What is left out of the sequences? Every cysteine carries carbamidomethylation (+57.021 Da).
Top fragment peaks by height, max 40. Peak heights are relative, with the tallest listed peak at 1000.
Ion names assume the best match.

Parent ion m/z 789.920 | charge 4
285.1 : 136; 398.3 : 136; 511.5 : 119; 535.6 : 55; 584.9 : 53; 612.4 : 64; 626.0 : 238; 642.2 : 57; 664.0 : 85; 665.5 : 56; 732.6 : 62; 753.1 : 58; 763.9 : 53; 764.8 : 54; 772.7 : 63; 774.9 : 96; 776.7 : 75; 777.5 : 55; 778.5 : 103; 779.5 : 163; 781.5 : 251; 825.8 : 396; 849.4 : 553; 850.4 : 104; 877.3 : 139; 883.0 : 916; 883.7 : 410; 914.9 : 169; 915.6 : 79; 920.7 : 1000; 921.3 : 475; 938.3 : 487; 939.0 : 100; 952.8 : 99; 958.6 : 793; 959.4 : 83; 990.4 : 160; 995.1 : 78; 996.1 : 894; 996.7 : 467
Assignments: [(781.5, "y6+"), (753.1, "y13++"), (938.3, "y16++"), (626.0, "y16+++"), (995.1, "y17++"), (664.0, "y17+++"), (825.8, "y21+++"), (849.4, "y22+++"), (883.0, "y23+++"), (920.7, "y24+++"), (958.6, "y25+++"), (996.1, "y26+++"), (285.1, "b2+"), (398.3, "b3+"), (511.5, "b4+"), (612.4, "b5+"), (535.6, "b9++"), (584.9, "b10++"), (642.2, "b11++"), (990.4, "b18++"), (665.5, "b6-H2O+")]
First choice: [+43.0058]-QLLLTADDRVNPCIGGVILFHETLYQK
Posterior probability: 0.85
Other candidates: anything else (0.15)
Calculated mass: 3155.6438 Da; Share of listed intensity explained: 70%; Bonds covered: 12 of 26; Neutral mass: 3155.651 Da; Order taken from the database: D7-R9, P12-I14, G15-I18, L19-H21, E22-K27

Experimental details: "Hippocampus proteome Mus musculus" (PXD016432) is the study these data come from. The sample was prepared from Mus musculus. The protein sample was treated with trypsin for digestion. For these measurements the instrument was Orbitrap Fusion ETD and fragmentation was done by CID. Low-resolution MS/MS; allow 0.5 m/z on fragment masses.